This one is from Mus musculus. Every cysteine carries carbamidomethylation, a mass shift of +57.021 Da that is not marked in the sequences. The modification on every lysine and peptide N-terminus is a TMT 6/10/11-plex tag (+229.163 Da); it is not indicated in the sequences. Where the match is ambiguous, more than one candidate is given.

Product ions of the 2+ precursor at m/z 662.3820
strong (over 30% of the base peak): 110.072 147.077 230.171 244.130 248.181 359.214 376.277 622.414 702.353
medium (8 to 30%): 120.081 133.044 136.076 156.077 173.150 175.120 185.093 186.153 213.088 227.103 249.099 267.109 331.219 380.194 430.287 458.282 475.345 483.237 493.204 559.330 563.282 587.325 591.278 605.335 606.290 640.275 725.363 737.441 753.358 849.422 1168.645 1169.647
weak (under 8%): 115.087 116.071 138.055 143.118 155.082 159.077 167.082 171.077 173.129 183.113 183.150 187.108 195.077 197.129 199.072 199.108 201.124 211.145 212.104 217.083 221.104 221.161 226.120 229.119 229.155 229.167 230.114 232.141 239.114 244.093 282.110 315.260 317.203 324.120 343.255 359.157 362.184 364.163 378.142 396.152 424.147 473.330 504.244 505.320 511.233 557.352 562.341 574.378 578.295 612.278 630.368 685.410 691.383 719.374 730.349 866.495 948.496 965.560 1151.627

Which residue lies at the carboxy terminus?
It is lysine (K).

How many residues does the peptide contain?
Residue count: 7.

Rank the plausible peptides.
DLEN(+0.98)FVK
P(correct): 99%

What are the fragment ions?
376.277 -> y1; 475.345 -> y2; 622.414 -> y3; 737.441 -> y4; 458.282 -> b2; 587.325 -> b3; 702.353 -> b4; 849.422 -> b5; 948.496 -> b6; 317.203 -> a1; 430.287 -> a2; 559.330 -> a3; 120.081 -> Imm-F; 230.171 -> intact tag

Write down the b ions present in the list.
b2, b3, b4, b5 and b6.

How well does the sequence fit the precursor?
Since the calculated m/z is 662.3817, the error works out to +0.5 ppm.

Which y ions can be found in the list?
y1, y2, y3 and y4.

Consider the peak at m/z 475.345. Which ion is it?
That peak, m/z 475.345, is y2: the last 2 residues (VK), charge 1+.